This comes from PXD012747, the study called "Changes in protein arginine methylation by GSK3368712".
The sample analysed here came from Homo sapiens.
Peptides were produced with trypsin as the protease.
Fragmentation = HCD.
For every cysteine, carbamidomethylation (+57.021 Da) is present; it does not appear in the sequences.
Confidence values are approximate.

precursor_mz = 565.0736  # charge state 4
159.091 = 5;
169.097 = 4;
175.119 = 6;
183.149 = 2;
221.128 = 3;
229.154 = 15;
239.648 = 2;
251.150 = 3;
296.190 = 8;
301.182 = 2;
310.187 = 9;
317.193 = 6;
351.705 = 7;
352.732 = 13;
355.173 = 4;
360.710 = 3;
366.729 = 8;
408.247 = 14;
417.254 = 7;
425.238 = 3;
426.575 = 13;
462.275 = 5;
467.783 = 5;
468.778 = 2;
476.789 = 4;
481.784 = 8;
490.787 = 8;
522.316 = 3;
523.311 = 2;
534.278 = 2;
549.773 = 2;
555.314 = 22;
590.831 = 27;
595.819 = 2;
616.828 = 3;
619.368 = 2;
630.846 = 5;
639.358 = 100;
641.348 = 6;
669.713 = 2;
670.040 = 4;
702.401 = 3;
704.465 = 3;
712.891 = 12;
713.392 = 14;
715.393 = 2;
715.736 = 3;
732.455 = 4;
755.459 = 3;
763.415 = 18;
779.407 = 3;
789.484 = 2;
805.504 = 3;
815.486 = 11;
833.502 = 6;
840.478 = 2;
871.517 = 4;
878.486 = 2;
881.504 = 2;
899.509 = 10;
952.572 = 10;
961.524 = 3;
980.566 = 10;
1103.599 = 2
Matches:
* LHR(+28.03)SPLTFPAWVR(+28.03)PPEAAR (confidence 0.85)
PTMs: dimethylation on R3 and dimethylation on R13; Molecular formula: C106H165N31O24; Bonds covered: 12 of 18; From protein: Probable fibrosin-1 (FBRS, Q9HAH7); Protein positions: 227-245; Species: Homo sapiens
Fragment matches:
mz,ion
639.36,y11++
590.83,y10++
555.31,y9++
763.42,y13++
713.39,y12++ isotope
408.25,b7-H2O++
426.58,y11+++
712.89,y12++
815.49,b7-H2O
980.57,b8
952.57,a8
310.19,b5++
366.73,b6++
490.79,b8++
481.78,b8-H2O++
417.25,b7++
833.50,b7
317.19,y3
175.12,y1
159.09,immonium W
630.85,y11-NH3++
462.28,y8++
732.46,b6
169.10,int PA
355.17,int PAW
522.32,b4
805.50,a7
251.15,b2
715.39,y18+++
619.37,b5
301.18,b5-H2O++
669.71,y17+++